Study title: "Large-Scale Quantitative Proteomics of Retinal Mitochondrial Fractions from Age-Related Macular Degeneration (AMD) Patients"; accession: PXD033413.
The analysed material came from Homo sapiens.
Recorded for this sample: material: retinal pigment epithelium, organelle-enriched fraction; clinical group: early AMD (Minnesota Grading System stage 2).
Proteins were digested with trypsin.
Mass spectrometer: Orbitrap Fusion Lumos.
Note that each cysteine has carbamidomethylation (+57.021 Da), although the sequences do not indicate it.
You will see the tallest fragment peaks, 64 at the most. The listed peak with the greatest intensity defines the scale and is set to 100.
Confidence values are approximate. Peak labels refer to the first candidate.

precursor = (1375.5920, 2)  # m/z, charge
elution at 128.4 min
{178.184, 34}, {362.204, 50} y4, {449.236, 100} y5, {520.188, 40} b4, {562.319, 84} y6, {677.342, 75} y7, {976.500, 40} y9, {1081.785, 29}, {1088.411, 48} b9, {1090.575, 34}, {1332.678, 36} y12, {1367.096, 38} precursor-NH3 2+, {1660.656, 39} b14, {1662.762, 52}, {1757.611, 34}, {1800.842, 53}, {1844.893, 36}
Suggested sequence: CTFQ(-17.03)GDCVHSENLENWLDISSGAK
Estimated confidence: 0.35
Alternative assignments: nothing close
Neutral mass: 2749.169 Da